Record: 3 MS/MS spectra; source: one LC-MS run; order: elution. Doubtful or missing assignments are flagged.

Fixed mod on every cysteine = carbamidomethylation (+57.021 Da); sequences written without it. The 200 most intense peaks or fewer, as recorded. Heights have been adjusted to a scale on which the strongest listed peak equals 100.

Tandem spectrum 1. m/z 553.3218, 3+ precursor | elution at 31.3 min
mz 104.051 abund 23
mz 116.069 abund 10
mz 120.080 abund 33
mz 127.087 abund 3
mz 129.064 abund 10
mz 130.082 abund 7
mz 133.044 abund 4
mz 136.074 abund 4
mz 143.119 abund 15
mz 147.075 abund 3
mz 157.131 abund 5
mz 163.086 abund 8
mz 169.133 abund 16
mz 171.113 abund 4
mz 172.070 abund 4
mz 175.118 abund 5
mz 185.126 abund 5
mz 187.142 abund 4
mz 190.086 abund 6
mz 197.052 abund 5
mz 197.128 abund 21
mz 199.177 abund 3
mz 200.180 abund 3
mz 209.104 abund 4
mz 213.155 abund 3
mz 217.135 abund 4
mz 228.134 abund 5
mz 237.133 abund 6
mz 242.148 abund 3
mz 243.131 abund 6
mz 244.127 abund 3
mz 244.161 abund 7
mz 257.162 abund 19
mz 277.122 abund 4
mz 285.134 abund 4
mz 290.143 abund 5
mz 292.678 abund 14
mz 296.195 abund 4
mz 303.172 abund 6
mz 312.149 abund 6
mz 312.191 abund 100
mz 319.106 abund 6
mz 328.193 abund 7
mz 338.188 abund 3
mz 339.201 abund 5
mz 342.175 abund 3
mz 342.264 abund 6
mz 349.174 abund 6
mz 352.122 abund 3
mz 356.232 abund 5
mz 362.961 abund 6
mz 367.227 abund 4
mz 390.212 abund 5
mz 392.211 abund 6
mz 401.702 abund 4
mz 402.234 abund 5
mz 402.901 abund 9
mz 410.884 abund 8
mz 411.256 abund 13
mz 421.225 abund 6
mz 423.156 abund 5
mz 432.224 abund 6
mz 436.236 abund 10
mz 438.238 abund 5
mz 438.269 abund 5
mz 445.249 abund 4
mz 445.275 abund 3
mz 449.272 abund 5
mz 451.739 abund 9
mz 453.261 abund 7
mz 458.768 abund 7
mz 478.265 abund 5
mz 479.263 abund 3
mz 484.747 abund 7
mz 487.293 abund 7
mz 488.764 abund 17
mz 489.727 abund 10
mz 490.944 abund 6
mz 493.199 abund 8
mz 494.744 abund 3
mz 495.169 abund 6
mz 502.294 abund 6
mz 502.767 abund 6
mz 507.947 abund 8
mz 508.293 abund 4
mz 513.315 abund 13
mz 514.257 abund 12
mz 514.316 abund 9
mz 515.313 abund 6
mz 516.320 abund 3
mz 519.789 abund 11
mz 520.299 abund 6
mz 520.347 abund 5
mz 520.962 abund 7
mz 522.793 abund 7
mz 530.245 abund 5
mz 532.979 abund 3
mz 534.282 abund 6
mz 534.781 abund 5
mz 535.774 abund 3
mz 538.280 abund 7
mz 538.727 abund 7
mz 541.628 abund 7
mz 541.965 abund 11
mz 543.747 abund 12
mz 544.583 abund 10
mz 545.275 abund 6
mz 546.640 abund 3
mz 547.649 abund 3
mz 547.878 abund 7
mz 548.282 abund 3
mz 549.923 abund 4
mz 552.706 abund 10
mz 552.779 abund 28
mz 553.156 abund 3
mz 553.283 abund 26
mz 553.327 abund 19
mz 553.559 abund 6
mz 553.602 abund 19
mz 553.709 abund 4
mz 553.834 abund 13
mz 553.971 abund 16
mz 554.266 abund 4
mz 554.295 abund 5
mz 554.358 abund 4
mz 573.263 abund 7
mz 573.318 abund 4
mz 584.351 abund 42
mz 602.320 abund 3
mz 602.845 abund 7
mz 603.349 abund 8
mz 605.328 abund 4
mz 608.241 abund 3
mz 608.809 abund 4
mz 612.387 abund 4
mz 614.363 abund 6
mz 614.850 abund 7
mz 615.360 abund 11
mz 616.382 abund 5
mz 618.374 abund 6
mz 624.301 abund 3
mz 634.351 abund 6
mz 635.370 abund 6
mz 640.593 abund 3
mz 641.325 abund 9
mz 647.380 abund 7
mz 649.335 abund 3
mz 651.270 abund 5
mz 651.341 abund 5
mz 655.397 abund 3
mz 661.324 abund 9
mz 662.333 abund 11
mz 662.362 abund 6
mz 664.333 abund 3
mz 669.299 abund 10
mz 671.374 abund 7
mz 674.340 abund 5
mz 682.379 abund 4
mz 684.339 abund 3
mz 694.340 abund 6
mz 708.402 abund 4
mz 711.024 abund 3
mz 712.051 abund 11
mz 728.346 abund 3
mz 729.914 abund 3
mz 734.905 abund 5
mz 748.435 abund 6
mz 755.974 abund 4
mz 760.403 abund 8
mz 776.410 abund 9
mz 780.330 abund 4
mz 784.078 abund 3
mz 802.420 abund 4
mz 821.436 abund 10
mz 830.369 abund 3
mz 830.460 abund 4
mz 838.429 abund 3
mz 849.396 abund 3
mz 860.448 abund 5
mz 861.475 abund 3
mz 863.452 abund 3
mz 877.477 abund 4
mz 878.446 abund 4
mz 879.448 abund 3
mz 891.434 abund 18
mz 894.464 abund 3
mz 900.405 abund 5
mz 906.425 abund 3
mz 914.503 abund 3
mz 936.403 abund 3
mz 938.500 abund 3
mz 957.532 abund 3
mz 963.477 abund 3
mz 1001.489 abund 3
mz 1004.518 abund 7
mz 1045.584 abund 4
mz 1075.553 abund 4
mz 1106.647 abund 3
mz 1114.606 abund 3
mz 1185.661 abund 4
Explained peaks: nothing assigned
Peptide: unknown

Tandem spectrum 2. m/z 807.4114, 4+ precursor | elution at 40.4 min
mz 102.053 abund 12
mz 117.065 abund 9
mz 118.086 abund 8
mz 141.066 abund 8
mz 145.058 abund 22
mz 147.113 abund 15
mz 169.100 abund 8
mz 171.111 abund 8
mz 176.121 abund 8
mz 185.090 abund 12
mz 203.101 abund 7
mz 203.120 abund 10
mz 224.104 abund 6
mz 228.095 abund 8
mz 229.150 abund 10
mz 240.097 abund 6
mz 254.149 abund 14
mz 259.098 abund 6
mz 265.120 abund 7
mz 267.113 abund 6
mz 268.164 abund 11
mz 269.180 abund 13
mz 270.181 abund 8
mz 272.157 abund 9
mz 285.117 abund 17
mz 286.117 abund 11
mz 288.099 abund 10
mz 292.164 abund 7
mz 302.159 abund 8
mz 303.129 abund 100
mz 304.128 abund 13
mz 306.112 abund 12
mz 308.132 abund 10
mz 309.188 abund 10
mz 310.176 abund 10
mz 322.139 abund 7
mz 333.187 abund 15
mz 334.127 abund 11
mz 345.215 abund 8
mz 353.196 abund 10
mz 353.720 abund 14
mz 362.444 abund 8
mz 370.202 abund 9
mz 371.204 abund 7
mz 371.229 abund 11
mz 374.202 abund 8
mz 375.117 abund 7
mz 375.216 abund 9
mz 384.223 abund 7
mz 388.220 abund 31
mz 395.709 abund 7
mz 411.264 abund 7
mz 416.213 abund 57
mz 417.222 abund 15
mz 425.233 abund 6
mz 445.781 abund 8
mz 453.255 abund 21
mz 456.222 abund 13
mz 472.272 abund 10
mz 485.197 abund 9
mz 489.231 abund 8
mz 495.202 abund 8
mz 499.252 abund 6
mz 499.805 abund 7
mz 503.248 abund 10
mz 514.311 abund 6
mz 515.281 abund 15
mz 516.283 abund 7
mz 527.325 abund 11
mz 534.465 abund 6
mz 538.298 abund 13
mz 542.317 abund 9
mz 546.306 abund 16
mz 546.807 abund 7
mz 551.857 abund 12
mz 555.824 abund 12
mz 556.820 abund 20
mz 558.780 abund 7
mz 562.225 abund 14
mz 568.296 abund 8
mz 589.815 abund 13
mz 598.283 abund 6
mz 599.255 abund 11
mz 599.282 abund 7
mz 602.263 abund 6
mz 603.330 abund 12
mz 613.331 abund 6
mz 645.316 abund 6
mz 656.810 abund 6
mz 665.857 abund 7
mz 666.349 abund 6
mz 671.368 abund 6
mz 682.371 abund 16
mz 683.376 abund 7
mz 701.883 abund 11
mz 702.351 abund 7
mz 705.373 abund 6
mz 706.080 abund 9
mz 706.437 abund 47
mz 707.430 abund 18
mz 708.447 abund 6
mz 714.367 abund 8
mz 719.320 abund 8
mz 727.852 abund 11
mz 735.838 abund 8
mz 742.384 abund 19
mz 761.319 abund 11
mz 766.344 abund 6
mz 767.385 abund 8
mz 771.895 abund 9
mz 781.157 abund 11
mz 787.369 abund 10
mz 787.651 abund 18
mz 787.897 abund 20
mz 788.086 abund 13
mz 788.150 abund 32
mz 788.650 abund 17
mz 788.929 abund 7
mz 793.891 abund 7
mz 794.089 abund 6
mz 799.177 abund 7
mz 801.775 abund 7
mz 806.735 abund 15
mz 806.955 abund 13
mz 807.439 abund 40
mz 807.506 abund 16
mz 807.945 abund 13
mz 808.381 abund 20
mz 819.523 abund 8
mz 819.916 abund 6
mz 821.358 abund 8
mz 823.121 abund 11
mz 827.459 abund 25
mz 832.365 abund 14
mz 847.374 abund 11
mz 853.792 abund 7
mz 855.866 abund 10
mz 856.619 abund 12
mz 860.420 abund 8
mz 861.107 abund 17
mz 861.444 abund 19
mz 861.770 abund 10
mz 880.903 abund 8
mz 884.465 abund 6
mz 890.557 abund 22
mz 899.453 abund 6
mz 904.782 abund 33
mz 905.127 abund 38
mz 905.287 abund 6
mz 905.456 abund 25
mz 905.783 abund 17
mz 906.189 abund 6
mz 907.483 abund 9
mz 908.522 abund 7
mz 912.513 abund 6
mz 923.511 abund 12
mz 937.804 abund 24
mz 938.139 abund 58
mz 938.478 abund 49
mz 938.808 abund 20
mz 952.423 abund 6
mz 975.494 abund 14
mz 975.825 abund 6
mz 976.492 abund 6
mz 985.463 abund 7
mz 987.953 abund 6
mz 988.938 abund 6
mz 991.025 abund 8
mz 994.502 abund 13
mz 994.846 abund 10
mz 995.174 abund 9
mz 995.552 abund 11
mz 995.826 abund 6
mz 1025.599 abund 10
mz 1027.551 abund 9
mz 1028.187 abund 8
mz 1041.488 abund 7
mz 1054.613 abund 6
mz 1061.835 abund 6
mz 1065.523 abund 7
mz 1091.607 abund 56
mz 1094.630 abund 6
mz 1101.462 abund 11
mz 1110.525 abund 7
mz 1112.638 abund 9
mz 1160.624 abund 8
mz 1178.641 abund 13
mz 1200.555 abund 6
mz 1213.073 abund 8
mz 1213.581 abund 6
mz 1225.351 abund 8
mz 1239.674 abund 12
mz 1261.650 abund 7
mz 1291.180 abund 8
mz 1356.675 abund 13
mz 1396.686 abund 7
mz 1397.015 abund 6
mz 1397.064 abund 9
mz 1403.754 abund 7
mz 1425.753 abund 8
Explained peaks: 102.053 (imm E); 117.065 (a1); 145.058 (b1); 228.095 (b2-H2O); 270.181 (internal GIV); 285.117 (b3-H2O); 303.129 (b3); 353.720 (y6++); 371.229 (internal TGIV); 375.117 (internal DSGD); 388.220 (a4); 416.213 (b4); 445.781 (y8++); 503.248 (internal PIYE); 515.281 (b5); 516.283 (b5 isotope); 538.298 (y14+++); 555.824 (y10++); 701.883 (y12++); 706.437 (y6); 819.523 (y7); 861.107 (y24+++); 861.444 (y24+++ isotope); 890.557 (y8); 904.782 (y25+++); 937.804 (y26+++); 938.139 (y26+++ isotope); 938.478 (y26+++ 2nd isotope); 938.808 (y26+++ 3rd isotope); 975.494 (y27+++); 975.825 (y27+++ isotope); 985.463 (b19-H2O++); 994.502 (y28+++); 1028.187 (y29+++); 1239.674 (y11); 1356.675 (y25++)
Peptide: [Carbamyl]-TTGIVMDSGDGVTHTVPIYEGYALPHAILR
Conf.: uncertain, 40%

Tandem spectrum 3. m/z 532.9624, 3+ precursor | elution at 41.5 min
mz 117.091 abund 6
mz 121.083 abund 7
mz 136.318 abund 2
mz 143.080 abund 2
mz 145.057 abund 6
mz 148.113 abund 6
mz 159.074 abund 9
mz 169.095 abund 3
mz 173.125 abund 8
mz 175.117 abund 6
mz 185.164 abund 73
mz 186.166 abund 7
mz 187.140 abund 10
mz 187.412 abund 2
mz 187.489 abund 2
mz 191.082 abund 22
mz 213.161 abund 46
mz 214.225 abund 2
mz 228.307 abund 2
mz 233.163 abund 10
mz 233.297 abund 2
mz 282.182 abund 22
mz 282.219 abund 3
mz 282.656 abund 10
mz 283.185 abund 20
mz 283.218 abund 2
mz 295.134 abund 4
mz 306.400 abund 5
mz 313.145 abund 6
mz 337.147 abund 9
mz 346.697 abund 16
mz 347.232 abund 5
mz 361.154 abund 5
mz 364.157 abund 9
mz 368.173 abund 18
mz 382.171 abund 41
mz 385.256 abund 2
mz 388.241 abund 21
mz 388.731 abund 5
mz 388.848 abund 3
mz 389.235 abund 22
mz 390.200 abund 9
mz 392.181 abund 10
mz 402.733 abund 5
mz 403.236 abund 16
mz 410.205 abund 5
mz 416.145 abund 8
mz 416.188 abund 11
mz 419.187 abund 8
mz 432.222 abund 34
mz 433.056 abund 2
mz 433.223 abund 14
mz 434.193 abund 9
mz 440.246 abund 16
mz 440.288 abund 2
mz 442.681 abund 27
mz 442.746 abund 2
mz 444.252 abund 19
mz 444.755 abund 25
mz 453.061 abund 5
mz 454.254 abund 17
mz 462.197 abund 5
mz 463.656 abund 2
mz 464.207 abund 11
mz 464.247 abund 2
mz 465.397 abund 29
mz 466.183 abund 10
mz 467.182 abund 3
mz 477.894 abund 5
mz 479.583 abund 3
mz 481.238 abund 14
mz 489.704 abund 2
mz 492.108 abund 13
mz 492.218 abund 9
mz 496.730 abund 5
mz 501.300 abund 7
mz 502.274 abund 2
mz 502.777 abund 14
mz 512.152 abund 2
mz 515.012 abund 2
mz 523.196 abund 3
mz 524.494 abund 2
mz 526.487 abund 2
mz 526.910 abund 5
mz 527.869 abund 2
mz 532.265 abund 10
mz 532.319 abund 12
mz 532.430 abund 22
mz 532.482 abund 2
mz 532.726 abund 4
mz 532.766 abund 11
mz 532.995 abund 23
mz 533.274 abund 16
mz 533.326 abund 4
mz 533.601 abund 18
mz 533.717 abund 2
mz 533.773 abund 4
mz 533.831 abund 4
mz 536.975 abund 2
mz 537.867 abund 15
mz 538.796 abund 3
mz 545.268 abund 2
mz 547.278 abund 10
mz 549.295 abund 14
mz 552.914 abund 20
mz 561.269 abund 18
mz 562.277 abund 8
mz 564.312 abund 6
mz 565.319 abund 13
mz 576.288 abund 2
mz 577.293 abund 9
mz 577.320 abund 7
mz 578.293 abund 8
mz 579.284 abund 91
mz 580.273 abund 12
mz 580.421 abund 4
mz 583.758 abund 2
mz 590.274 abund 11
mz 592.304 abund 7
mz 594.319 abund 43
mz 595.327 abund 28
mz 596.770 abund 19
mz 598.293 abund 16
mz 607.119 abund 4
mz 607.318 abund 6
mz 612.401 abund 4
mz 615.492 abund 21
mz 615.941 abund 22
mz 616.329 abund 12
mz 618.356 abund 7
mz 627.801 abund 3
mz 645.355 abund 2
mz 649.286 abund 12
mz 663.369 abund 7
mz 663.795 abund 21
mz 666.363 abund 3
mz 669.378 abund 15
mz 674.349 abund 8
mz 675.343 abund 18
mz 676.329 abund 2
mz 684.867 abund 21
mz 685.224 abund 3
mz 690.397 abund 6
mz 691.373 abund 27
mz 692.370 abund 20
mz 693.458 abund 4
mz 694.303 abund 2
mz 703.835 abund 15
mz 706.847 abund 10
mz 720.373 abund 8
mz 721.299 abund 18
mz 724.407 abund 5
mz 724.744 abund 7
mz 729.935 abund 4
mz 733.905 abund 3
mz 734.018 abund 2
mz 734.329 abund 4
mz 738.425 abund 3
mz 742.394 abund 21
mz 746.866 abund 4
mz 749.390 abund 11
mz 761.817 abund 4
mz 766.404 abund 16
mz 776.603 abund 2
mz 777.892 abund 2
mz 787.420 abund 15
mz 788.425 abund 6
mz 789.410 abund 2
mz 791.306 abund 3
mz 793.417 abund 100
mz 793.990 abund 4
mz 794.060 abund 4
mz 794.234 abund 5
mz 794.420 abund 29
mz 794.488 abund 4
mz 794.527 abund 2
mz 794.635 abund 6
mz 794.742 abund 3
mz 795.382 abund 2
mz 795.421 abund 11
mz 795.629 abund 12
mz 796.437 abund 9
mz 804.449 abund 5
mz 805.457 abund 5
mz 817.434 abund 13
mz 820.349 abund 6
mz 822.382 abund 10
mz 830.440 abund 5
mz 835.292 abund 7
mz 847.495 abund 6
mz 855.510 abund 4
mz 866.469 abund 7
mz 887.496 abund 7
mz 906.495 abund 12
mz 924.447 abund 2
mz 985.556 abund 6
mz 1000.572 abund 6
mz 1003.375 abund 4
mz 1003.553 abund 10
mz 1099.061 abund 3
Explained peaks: 175.117 (y1); 185.164 (a2); 186.166 (a2 isotope); 213.161 (b2); 382.171 (internal INGN[Ammonia-loss]); 432.222 (y3); 433.223 (y3 isotope); 440.288 (b4); 444.755 (y7-H2O++); 502.274 (y8++); 561.269 (y4-H2O); 562.277 (y4-H2O isotope); 577.293 (b6-NH3); 579.284 (y4); 594.319 (b6); 595.327 (b6 isotope); 627.801 (y11-NH3++); 674.349 (b7-NH3); 675.343 (y5-NH3); 691.373 (b7); 742.394 (y13++); 787.420 (b8-NH3); 788.425 (b8-NH3 isotope); 793.417 (y6); 804.449 (b8); 805.457 (b8 isotope); 887.496 (b9-H2O); 906.495 (y7); 985.556 (y8-H2O); 1000.572 (b10-H2O); 1003.553 (y8)
Peptide: LVINGN[Ammonia-loss]PITIFQER
Conf.: outside chance, 35%
Close rivals: LVIN[Ammonia-loss]GNPITIFQER (outside chance, 35%)
The peaks do not settle the modification site.

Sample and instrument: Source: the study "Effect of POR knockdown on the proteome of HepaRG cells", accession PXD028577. organism=Homo sapiens. Proteomic effects of CRISPR/Cas9-mediated POR knockdown in the human hepatic cell line HepaRG were studied. Two independent POR knockdown lines were compared with a vector control line using label-free LC-MS/MS, with three biological replicates each. Experimental condition: strain: HepaRG; material: differentiated HepaRG cells. Proteins were digested with trypsin. The measurements were made on 6550 iFunnel Q-TOF LC/MS.